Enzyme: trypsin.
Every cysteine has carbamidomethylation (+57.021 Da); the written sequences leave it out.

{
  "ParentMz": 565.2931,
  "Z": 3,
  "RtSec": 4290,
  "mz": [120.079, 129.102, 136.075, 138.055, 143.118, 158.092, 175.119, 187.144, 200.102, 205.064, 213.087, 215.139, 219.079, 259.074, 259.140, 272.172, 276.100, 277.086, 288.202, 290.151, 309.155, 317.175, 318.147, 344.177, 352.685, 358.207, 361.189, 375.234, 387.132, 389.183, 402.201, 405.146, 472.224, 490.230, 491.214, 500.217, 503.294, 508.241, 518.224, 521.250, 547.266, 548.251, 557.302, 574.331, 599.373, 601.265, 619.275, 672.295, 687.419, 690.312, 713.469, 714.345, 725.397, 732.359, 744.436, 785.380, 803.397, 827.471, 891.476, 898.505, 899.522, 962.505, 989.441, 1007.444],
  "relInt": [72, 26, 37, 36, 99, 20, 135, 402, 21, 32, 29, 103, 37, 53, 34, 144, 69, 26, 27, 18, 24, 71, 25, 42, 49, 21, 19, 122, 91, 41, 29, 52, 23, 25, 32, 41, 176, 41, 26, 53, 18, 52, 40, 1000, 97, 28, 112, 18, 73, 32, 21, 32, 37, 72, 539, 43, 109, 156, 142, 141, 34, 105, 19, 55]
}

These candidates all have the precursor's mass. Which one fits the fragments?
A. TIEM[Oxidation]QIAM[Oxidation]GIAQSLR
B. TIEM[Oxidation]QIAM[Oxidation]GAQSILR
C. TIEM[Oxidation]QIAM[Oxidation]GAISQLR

Option A. A count of matched b and y ions gives 16 for A, 13 for B and 14 for C.

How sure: 0.99
Fragment annotation:
y1	175.119
y2	288.202
y3	375.234
y4	503.294
y5	574.331
y6	687.419
y7	744.436
y8	891.476
y9	962.505
b2	215.139
b3	344.177
b4	491.214
b5	619.275
b6	732.359
b7	803.397
b9	1007.444
y1-NH3	158.092
y3-NH3	358.207
y5-NH3	557.302
y8-CH4SO	827.471
y9-CH4SO	898.505
b5-H2O	601.265
b6-H2O	714.345
b7-H2O	785.380
b9-H2O	989.441
a2	187.144
internal AQ	200.102
internal M[Oxidation]G	205.064
internal AM[Oxidation]	219.079
internal EM[Oxidation]-H2O	259.074
internal M[Oxidation]Q	276.100
internal EM[Oxidation]	277.086
internal M[Oxidation]GI	318.147
internal EM[Oxidation]Q-H2O	387.132
internal M[Oxidation]QI	389.183
internal EM[Oxidation]Q	405.146
internal IEM[Oxidation]Q	518.224